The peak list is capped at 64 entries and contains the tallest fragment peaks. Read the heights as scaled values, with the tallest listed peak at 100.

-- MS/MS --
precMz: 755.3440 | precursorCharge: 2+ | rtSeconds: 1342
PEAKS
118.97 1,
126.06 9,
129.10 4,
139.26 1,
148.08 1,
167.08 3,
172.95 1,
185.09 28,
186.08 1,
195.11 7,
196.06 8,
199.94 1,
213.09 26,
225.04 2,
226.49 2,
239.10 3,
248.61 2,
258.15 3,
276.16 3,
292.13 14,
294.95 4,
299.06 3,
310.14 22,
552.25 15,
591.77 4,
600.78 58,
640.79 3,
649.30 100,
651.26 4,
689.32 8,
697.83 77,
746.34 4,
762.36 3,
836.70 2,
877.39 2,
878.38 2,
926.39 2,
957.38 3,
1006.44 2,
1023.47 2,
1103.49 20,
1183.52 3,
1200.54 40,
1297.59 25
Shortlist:
1) DPPPPEDDENKEK (almost certain, 99%)
Modified residues: none; Elemental formula: C63H96N16O27; Calculated mass: 1508.6631 Da; Error: +6.9 ppm; Share of listed intensity explained: 90%; Source protein: S-phase kinase-associated protein 1 (SKP1, P63208)
Fragment assignments:
y2 276.16
y6 762.36
y7 877.39
y8 1006.44
y9 1103.49
y9++ 552.25
y10 1200.54
y10++ 600.78
y11 1297.59
y11++ 649.30
y12++ 697.83
b2 213.09
b3 310.14
y1-H2O 129.10
y2-H2O 258.15
y10-NH3 1183.52
y10-H2O++ 591.77
y11-NH3++ 640.79
y12-NH3++ 689.32
b3-H2O 292.13
a2 185.09
precursor-H2O++ 746.34
internal PP 195.11
internal PPPEDD 651.26

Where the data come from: Origin (species): Homo sapiens. Fragment ions were generated by HCD.